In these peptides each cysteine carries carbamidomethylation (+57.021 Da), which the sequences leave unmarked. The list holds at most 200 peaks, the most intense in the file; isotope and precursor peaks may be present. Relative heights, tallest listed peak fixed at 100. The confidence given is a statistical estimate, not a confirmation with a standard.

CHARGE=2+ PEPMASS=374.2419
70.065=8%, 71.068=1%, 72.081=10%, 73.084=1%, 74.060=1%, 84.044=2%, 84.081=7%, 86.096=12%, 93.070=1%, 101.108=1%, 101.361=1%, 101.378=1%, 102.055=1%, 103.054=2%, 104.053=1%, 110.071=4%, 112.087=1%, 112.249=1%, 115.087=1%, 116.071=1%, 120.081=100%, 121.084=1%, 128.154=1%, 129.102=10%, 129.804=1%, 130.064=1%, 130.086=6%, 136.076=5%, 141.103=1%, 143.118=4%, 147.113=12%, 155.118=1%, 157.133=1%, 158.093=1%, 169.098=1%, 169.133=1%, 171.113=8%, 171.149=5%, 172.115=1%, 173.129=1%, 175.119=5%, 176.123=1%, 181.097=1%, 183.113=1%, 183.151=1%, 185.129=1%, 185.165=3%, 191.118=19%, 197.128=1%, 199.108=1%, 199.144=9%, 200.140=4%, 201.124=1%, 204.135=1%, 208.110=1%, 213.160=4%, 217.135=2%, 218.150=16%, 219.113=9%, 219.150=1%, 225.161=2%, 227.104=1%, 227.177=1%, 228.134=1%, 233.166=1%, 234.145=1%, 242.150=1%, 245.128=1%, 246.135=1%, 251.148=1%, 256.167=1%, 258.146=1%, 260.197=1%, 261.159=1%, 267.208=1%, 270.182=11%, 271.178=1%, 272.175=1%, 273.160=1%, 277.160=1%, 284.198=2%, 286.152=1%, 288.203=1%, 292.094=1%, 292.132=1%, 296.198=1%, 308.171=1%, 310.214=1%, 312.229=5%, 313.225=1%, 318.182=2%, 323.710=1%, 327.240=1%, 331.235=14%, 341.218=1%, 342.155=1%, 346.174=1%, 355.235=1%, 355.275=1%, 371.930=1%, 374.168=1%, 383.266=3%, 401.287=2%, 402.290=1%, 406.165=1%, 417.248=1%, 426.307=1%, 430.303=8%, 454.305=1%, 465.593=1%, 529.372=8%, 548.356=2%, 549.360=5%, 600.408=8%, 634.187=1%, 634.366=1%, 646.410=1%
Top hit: FAVVLAK - 0.99
Mods: none | Calculated mass: 746.4691 Da | Explained intensity: 78% | Backbone bonds with an ion: 6 of 6 | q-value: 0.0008 | From protein: WD domain, G-beta repeat-containing protein (TGME49_315140, A0A125YYT5) | Precursor neutral mass: 746.469 Da
Peak labels:
72.081  imm(V)
73.084  imm(V) iso1
84.081  imm(K-NH3)
86.096  imm(L/I)
101.108  imm(K)
120.081  imm(F)
121.084  imm(F) iso1
129.102  y1-H2O
130.086  y1-NH3
143.118  AV-CO internal
147.113  y1
157.133  LA-CO internal
171.113  AV internal
171.149  VV-CO internal
172.115  AV internal iso1
185.129  LA internal
185.165  VL-CO internal
191.118  a2
199.144  VV internal
200.140  y2-H2O
201.124  y2-NH3
213.160  VL internal
218.150  y2
219.113  b2
270.182  AVV internal
284.198  VLA internal
312.229  VVL internal
313.225  y3-H2O
318.182  b3
331.235  y3
383.266  AVVL internal
417.248  b4
430.303  y4
529.372  y5
600.408  y6

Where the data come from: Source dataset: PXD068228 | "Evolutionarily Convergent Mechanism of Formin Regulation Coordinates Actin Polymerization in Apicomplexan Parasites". The sample analysed here came from Toxoplasma gondii ME49. Digestion was done with trypsin. The mass spectrometer used for acquisition was Orbitrap Eclipse.